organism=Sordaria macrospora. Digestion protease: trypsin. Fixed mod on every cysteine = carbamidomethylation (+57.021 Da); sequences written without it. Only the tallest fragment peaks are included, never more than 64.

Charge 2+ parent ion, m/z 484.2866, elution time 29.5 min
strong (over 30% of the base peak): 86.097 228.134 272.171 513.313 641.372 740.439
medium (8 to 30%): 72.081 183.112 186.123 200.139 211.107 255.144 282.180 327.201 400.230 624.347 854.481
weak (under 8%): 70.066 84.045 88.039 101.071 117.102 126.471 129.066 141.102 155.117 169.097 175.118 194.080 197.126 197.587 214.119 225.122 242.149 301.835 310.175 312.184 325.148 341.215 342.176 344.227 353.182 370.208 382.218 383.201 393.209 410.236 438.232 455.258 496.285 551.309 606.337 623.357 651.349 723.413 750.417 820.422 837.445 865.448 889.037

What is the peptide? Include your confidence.
1) LNVQIQPR: very high, 99%

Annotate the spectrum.
70.066: imm. P
72.081: imm. V
84.045: imm. Q-NH3
86.097: imm. L/I
101.071: imm. Q
175.118: y1
186.123: internal NV-CO
200.139: a2
211.107: b2-NH3
214.119: internal NV
228.134: b2
242.149: internal QI
255.144: y2-NH3
272.171: y2
310.175: b3-NH3
327.201: b3
341.215: internal VQI
342.176: internal NVQ
370.208: internal QIQ
382.218: y3-H2O
383.201: y3-NH3
400.230: y3
438.232: b4-NH3
455.258: b4
496.285: y4-NH3
513.313: y4
624.347: y5-NH3
641.372: y5
723.413: y6-NH3
740.439: y6
854.481: y7

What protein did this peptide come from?
alpha-glucosidase (SMACR_05780, A0A8S8ZEP9), residues 314 to 321.